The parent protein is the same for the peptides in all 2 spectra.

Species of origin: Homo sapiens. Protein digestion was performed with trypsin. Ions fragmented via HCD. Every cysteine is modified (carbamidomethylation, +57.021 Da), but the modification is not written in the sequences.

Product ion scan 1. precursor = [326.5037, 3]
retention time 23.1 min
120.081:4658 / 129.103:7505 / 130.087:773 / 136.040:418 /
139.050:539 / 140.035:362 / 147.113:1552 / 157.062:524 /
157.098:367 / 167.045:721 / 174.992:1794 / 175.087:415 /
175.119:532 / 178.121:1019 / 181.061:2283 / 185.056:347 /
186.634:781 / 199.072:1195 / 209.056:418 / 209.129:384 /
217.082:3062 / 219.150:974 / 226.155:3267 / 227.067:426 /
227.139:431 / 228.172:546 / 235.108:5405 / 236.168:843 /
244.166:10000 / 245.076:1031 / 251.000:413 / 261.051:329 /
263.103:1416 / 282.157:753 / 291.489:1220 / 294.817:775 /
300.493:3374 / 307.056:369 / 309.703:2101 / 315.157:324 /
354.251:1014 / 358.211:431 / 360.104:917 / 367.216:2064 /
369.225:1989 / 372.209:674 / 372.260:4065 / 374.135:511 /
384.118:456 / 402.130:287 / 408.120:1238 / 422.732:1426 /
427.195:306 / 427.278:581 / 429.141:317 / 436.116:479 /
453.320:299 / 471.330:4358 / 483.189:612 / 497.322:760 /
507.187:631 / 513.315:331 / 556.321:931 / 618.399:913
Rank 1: DEDFVKPK - almost certain, 99%
Marked peaks: y1 = 147.113, y2 = 244.166, y3 = 372.260, y3²⁺ = 186.634, y4 = 471.330, y4²⁺ = 236.168, y5 = 618.399, y5²⁺ = 309.703, y6²⁺ = 367.216, b2 = 245.076, b3 = 360.104, y1-H2O = 129.103, y1-NH3 = 130.087, y2-H2O = 226.155, y2-NH3 = 227.139, y3-H2O = 354.251, y3-NH3²⁺ = 178.121, y4-H2O = 453.320, y6-H2O²⁺ = 358.211, y7-H2O²⁺ = 422.732, b2-H2O = 227.067, a2 = 217.082, int VK = 228.172, int DF-CO = 235.108, int DF = 263.103, imm. F = 120.081

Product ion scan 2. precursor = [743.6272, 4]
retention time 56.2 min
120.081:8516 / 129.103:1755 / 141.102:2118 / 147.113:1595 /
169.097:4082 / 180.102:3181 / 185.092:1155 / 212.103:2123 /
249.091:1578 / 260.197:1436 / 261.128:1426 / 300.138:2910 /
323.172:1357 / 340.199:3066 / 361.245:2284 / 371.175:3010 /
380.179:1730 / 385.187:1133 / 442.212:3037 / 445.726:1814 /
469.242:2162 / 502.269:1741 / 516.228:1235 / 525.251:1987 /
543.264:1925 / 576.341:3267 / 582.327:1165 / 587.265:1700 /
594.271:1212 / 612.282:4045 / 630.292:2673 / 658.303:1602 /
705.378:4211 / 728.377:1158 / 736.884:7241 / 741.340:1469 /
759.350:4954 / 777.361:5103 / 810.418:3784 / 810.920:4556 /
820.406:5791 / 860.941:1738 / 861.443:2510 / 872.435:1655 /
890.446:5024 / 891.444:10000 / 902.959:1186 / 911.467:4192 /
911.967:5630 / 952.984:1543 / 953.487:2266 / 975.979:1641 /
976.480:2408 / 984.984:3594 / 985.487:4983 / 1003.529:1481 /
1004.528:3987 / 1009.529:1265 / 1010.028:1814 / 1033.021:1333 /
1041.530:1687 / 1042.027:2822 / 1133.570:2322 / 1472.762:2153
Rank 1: PAMAATSFILM[Oxidation]TTFPNKELADESQTLK - almost certain, 99%
Marked peaks: y1 = 147.113, y2 = 260.197, y3 = 361.245, y5 = 576.341, y6 = 705.378, y7 = 820.406, y8 = 891.444, y9 = 1004.528, y10 = 1133.570, y13 = 1472.762, y13²⁺ = 736.884, y14²⁺ = 810.418, y15²⁺ = 860.941, y16²⁺ = 911.467, y17²⁺ = 984.984, y18²⁺ = 1041.530, b2 = 169.097, b3 = 300.138, b4 = 371.175, b5 = 442.212, b6 = 543.264, b7 = 630.292, b8 = 777.361, b9 = 890.446, b10 = 1003.529, y1-H2O = 129.103, y13-NH3²⁺ = 728.377, y16-NH3²⁺ = 902.959, y17-CH4SO²⁺ = 952.984, y17-NH3²⁺ = 976.480, y18-CH4SO²⁺ = 1009.529, y18-NH3²⁺ = 1033.021, b6-H2O = 525.251, b7-H2O = 612.282, b8-H2O = 759.350, b9-H2O = 872.435, b18-NH3²⁺ = 975.979, a2 = 141.102, int PN = 212.103, int M[Oxidation]T = 249.091, int LM[Oxidation] = 261.128, int PNK = 340.199, int PNKE = 469.242, int PNKEL = 582.327, imm. F = 120.081, y14²⁺+i = 810.920, y15²⁺+i = 861.443, y16²⁺+i = 911.967, y17-CH4SO²⁺+i = 953.487, y17²⁺+i = 985.487, y18-CH4SO²⁺+i = 1010.028, y18²⁺+i = 1042.027

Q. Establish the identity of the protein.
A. NSFL1 cofactor p47 (NSFL1C, Q9UNZ2).

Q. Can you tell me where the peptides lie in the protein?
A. DEDFVKPK (240-247), PAMAATSFILMTTFPNKELADESQTLK (330-356).

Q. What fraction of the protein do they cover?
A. 35 of 370 residues (9%).